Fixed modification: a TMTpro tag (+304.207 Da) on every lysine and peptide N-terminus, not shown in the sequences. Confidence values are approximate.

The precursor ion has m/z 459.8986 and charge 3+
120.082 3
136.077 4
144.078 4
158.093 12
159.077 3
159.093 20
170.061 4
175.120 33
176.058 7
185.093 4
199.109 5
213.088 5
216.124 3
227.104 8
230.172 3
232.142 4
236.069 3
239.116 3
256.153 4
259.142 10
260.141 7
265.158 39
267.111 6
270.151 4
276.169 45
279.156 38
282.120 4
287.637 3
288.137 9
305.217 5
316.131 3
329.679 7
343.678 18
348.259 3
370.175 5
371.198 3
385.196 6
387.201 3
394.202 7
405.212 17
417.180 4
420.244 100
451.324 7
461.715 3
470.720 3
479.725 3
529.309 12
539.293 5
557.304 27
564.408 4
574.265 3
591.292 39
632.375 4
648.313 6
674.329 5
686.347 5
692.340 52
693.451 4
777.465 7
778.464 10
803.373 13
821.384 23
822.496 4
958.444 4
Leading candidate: DHETWETR (confident)
Modifications: only the fixed ones
Elemental formula: C53[13C]7H89N15[15N]2O20
Calculated monoisotopic mass: 1376.6645 Da
Precursor error: +6.8 ppm
Bond coverage: 7 of 7
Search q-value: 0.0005
From protein: Tubulin-specific chaperone D (Tbcd, Q8BYA0)
Organism: Mus musculus
Neutral mass: 1376.674 Da
Stretches of unproven order: none
Fragment ions: 158.093 = y1-NH3; 159.093 = immonium W; 175.120 = y1; 239.116 = internal HE-CO; 259.142 = y2-NH3; 260.141 = internal TW-CO; 267.111 = internal HE; 270.151 = b2-H2O++; 276.169 = y2; 279.156 = b2++; 287.637 = y4-NH3++; 288.137 = internal TW; 305.217 = tag ion; 316.131 = internal WE; 343.678 = b3++; 385.196 = b4-H2O++; 387.201 = y3-H2O; 394.202 = b4++; 405.212 = y3; 417.180 = internal ETW; 420.244 = b1; 470.720 = y7-H2O++; 479.725 = y7++; 529.309 = a2; 539.293 = b2-H2O; 557.304 = b2; 574.265 = y4-NH3; 591.292 = y4; 674.329 = y5-H2O; 686.347 = b3; 692.340 = y5; 803.373 = y6-H2O; 821.384 = y6; 958.444 = y7

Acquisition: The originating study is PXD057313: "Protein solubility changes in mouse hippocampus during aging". Source organism: Mus musculus. Sample conditions: run type: fraction series; material: hippocampus; fraction: 15. Proteins were subjected to digestion with trypsin. Precursors were fragmented using HCD; instrument: Orbitrap Exploris 480.